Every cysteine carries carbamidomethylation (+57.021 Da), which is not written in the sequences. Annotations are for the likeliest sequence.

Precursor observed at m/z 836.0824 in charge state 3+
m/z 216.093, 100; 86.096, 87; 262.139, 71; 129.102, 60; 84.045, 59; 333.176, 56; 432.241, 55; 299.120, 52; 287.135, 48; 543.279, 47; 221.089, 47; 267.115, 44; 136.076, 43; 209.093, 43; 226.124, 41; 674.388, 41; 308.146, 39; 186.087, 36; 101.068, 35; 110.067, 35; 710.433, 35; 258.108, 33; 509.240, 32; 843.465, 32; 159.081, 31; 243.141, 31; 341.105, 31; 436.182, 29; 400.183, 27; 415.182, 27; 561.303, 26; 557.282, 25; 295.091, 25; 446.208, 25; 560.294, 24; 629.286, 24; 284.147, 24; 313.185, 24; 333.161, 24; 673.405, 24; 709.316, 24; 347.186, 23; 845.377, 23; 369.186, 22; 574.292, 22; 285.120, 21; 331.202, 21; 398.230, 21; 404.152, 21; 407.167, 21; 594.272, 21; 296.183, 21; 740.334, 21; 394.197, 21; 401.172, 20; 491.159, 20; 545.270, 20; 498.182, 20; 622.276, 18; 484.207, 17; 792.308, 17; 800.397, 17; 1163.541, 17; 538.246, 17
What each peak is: 262.139 -> y2 +DK; 333.176 -> y3 +A; 432.241 -> y4 +V; 560.294 -> y5 +Q; 673.405 -> y6 +I; 843.465 -> y8 +GI; 216.093 -> b2 +SQ; 287.135 -> b3 +A; 574.292 -> b6 +SSL; 129.102 -> y1-H2O; 543.279 -> y5-NH3; 313.185 -> int QAI; 401.172 -> int ANTN; 84.045 -> imm(Q-NH3); 86.096 -> imm(L/I); 101.068 -> imm(Q); 561.303 -> y5 M+1
Likeliest peptide: SQASSLGQAIANTNDGM[+15.9949]GIIQVADK with an M+1 precursor
Match probability: 0.40
Alternatives: SQASSLGQAIAN[+0.9840]TNDGM[+15.9949]GIIQVADK (prob. 0.25); SQASSLGQAIANTN[+0.9840]DGM[+15.9949]GIIQVADK (prob. 0.20)
Observed mass: 2505.225 Da (M+1 peak)

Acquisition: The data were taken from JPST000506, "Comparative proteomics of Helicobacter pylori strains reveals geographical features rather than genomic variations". Sample conditions: organism: Helicobacter pylori. The digestion used trypsin.